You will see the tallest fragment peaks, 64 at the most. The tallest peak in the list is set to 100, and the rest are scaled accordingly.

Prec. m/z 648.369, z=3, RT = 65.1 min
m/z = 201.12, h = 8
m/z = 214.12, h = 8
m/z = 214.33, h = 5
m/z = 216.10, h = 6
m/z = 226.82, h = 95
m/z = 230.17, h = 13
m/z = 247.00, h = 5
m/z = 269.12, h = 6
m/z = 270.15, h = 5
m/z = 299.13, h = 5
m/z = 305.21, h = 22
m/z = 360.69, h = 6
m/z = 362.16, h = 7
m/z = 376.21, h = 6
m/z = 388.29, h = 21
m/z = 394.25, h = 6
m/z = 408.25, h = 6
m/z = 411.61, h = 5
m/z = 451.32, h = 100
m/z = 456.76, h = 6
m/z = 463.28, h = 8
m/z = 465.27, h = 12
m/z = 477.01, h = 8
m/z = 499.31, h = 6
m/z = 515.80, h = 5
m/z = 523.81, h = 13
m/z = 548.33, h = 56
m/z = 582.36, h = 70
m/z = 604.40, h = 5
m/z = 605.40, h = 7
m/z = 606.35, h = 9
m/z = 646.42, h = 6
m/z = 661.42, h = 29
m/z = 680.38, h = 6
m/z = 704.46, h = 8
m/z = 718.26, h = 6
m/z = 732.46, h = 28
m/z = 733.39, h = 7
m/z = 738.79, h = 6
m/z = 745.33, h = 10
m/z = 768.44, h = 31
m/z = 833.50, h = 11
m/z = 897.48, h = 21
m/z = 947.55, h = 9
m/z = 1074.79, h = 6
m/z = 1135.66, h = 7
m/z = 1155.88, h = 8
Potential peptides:
* K(+304.21)DIATNVEWMK(+304.21) (very high)
Calculated mass: 1942.0843 Da; Cleavages seen: 9 of 10; Protein: Peptidoglycan-associated lipoprotein (pal, Q6MQ51); Order taken from the database: K1-D2
Peaks accounted for: 451.32 = y1, 582.36 = y2, 768.44 = y3, 897.48 = y4, 548.33 = b2, 661.42 = b3, 732.46 = b4, 833.50 = b5, 947.55 = b6, 523.81 = b7++, 376.21 = y3-NH3++, 408.25 = b5-H2O++, 465.27 = b6-H2O++, 704.46 = a4, 214.12 = int. NV, 216.10 = int. TN, 305.21 = intact tag

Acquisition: Proteins were digested with trypsin. Instrument used: Orbitrap Fusion Lumos.